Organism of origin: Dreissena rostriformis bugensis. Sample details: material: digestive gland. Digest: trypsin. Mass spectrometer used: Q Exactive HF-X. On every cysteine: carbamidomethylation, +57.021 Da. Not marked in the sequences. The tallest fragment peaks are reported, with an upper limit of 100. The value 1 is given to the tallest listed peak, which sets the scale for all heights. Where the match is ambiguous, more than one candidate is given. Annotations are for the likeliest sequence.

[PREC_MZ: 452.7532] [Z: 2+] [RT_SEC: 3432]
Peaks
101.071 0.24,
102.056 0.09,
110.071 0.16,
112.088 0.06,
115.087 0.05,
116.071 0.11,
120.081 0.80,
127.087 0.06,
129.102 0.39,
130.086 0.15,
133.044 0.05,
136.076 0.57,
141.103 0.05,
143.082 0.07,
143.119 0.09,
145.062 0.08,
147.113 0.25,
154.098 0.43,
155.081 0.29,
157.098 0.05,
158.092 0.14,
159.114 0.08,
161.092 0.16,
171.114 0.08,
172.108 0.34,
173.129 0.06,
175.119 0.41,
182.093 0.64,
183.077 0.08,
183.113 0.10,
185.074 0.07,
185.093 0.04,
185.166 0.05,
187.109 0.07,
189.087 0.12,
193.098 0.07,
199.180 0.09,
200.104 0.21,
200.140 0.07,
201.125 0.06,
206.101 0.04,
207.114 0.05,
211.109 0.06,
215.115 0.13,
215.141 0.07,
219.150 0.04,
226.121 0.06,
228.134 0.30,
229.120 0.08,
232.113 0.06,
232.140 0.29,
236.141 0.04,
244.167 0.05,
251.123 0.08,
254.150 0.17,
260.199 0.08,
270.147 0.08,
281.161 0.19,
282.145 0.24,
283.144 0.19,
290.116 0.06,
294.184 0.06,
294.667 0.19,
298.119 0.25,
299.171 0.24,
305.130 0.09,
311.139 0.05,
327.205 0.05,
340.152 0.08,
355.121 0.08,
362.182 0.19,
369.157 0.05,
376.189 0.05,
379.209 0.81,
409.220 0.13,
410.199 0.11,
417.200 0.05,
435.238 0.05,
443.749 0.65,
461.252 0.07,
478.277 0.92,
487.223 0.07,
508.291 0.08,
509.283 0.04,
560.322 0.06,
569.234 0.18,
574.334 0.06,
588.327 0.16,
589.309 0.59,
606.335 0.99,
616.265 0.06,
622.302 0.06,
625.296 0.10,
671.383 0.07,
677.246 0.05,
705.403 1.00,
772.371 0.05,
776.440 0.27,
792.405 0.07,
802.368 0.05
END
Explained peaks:
101.071: a1
112.088: imm. R-NH3
120.081: imm. F
143.119: int. AV-CO
158.092: y1-NH3
171.114: int. AV
172.108: a2
175.119: y1
182.093: b2-H2O
183.077: b2-NH3
200.104: b2
200.140: int. VQ-CO
215.115: y2-NH3
228.134: int. VQ
232.140: y2
281.161: b3-H2O
282.145: b3-NH3
299.171: b3
327.205: int. VQV
362.182: y3-NH3
379.209: y3
409.220: b4-H2O
410.199: b4-NH3
443.749: prec-H2O(2+)
461.252: y4-NH3
478.277: y4
508.291: b5-H2O
589.309: y5-NH3
606.335: y5
705.403: y6
776.440: y7
Top candidate: QAVQVFGR (99%)
Modifications: none | Calculated monoisotopic mass: 903.4926 Da | Mass error: -0.9 ppm | Intensity explained: 59% | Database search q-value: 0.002 | Protein: Small ribosomal subunit protein uS9 (DPMN_006283, A0A9D4MRP1) | Residues: 8-15 | Observed mass: 903.492 Da | Termini: one end was not made by the enzyme